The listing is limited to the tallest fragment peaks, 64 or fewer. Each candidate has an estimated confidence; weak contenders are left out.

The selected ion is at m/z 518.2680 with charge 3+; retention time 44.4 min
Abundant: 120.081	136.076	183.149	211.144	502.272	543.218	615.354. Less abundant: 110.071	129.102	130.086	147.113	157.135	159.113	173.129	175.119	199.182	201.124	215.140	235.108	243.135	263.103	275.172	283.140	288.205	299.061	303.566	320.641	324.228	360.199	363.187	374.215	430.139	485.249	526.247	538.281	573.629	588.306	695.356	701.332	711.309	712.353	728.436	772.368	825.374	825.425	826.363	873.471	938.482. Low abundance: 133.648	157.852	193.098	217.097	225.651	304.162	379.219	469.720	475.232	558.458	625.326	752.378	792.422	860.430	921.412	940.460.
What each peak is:
m/z 175.12: y1
m/z 374.22: y3
m/z 502.27: y4
m/z 615.35: y5
m/z 728.44: y6
m/z 430.14: b3
m/z 543.22: b4
m/z 320.64: b5 2+
m/z 711.31: b6
m/z 469.72: b8 2+
m/z 485.25: y4-NH3
m/z 921.41: b8-NH3
m/z 283.14: int(PAN)
m/z 110.07: immonium H
First choice: HEM(+31.99)LPANLIQAQR - 0.85
Mods: dioxidation on M3
Formula: C65H109N21O21S
Monoisotopic mass: 1551.7828 Da
Mass error: -0.4 ppm
Matched intensity: 32%
Neutral mass: 1551.782 Da
Order not fixed by the main ion series: H1-M3, A11-Q12

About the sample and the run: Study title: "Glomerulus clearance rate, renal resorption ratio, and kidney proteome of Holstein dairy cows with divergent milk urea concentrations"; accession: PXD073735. In terms of species, the sample is from Bos taurus. The proteins underwent trypsin digestion. MS used: Q Exactive HF.